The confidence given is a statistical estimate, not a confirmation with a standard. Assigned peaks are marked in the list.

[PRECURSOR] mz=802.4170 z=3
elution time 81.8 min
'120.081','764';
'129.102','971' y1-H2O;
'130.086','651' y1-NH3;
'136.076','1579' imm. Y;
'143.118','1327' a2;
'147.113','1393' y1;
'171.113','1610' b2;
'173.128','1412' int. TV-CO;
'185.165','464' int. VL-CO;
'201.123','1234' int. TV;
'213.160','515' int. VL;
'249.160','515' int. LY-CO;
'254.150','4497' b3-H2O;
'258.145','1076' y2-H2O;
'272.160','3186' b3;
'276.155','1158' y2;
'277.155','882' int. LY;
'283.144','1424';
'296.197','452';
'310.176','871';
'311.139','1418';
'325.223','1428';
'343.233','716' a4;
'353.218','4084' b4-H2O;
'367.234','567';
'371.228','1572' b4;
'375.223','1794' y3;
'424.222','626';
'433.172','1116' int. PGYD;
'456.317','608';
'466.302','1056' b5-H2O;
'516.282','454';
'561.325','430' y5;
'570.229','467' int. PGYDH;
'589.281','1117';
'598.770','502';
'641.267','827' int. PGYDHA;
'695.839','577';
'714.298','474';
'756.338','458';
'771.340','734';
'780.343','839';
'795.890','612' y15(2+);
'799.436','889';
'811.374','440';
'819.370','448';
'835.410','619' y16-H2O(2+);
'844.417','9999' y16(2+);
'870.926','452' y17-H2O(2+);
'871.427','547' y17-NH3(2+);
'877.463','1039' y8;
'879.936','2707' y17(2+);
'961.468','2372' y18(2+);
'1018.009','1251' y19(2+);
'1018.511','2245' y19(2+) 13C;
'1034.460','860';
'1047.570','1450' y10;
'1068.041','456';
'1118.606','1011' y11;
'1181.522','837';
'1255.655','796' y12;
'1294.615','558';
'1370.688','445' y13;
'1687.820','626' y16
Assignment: GLTVLYAPGYDHAGISTQSVVEK [almost certain, 99%]
Matched intensity: 77%
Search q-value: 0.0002
Protein's organism: Phaffia rhodozyma
Residues whose order the peaks leave open: G1-L2, G9-Y10, G14-I15, S16-Q18, S19-V20

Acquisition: The specimen is from Phaffia rhodozyma. The study asks how the E3 ubiquitin ligase PTR1 regulates carotenoid, sterol and lipid metabolism in the astaxanthin-producing yeast Xanthophyllomyces dendrorhous. Ubiquitinated peptides from wild-type strain CBS 6938 cells were compared with those from a PTR1-disrupted mutant. The sample was digested using trypsin. Spectra from Q Exactive HF-X, fragmentation method HCD.